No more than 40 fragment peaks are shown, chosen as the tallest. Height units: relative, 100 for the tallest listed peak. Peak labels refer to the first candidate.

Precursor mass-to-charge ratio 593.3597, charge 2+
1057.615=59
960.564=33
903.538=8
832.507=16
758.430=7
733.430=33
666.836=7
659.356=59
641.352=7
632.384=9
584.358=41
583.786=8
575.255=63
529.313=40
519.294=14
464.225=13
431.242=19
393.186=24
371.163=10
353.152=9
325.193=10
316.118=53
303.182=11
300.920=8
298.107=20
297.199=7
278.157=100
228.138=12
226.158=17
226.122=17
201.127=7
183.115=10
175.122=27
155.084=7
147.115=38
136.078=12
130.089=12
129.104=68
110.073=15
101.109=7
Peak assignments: y1 +R 175.12, y5 519.29, y6 +I 632.38, y7 +T 733.43, y8 +V 832.51, y9 +A 903.54, y10 +G 960.56, y11 +P 1057.62, y11(2+) 529.31, b2 +KP 226.16, a1 101.11, parent-H2O(2+) 584.36, PGA internal 226.12, GAV internal 228.14, PGAV internal 325.19
Leading candidate: KPGAVTITTAAR
Reliability: 99%
Competing matches: none close
PTMs: none; Matched intensity: 37%; Backbone bonds with an ion: 8 of 11; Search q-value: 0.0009; Organism: Brochothrix thermosphacta; Precursor neutral mass: 1184.705 Da; Residues the ladder does not order: T8-A11

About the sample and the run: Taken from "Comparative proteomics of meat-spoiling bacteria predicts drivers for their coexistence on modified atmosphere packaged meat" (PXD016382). Proteins were digested with trypsin. Acquisition details: instrument Q Exactive HF-X, fragmentation HCD.